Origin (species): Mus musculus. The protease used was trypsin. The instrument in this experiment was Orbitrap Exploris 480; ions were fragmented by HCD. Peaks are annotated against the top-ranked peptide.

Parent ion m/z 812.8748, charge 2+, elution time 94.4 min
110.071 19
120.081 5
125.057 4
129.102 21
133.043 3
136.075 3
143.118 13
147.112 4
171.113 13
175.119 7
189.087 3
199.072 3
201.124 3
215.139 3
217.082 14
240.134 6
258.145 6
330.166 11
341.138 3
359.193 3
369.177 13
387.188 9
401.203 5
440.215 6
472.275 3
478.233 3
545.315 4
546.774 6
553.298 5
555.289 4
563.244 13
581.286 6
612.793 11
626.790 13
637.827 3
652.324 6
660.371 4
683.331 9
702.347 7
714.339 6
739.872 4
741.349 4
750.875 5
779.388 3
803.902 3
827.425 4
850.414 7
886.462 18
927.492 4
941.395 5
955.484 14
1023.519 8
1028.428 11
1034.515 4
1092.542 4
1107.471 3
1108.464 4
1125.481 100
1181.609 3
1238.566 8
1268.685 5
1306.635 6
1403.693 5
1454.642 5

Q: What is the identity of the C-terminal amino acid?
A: The residue is arginine (R).

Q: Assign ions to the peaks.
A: y(9) = 1125.481 | internal SE = 217.082 | b(2) = 171.113 | a(2) = 143.118 | b(4)-H2O = 369.177 | y(9)^2+ = 563.244 | internal SEL = 330.166 | y(8) = 1028.428 | b(4) = 387.188 | y(10) = 1238.566 | y(1) = 175.119 | b(3)-H2O = 240.134 | b(3) = 258.145 | y(5) = 652.324 | y(7) = 941.395 | y(12) = 1454.642 | F immonium = 120.081 | y(9)-NH3 = 1108.464 | C(cam) immonium = 133.043 | internal SE-H2O = 199.072 | internal SE-CO = 189.087 | y(9)-H2O = 1107.471 | a(4) = 359.193

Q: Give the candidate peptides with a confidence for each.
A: AVSELPSEC(+57.02)GFC(+57.02)LR
P(correct): 0.99
Likely interfering peptide: RGEIEELQHC(+57.02)LLQSGPPPADHPEAAETLR, charge 4, m/z 813.40; its peaks: y(6) = 660.371 | b(6) = 714.339 | b(7) = 827.425 | y(8) = 886.462 | b(8) = 955.484 | y(9) = 1023.519 | b(9) = 1092.542 | y(12) = 1306.635 | y(13) = 1403.693